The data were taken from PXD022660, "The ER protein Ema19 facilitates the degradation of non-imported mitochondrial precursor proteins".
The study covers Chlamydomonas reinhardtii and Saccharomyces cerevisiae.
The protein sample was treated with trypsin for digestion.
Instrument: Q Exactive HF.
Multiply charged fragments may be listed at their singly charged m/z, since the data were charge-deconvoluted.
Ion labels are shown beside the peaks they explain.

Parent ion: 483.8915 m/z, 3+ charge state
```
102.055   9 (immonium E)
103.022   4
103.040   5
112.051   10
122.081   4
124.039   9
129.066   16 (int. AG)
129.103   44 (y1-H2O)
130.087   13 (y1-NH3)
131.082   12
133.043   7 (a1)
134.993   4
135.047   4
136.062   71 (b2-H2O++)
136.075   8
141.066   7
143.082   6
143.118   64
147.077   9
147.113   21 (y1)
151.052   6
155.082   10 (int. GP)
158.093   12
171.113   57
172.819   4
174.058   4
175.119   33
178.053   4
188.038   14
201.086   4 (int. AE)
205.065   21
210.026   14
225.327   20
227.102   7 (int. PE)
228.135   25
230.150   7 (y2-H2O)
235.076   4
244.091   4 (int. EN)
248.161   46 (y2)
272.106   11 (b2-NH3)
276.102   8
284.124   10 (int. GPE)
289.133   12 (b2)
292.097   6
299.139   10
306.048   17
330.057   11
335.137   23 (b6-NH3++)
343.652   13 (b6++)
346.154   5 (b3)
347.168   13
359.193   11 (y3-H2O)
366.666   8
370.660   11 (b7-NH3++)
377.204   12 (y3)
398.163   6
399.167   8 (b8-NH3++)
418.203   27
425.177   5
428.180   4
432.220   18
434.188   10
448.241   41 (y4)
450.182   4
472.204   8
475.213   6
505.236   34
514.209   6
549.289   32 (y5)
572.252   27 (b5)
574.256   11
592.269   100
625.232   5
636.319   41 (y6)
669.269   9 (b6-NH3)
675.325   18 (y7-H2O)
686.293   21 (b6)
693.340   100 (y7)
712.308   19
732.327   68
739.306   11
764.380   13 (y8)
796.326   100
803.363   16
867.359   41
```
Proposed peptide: C(cam)KGPENAGSTAETK - 0.99
Elemental formula: C57H96N18O24S
Monoisotopic mass: 1448.6566 Da
Mass error: -2.7 ppm
Backbone bonds with an ion: 11 of 13
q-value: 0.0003
Source protein: ADP-ribosylation factor guanine nucleotide-exchange factor SEC7 (SEC7, P11075)
Residues: 51-64
Species: Saccharomyces cerevisiae
Order not shown by the fragments: C1-K2, P4-E5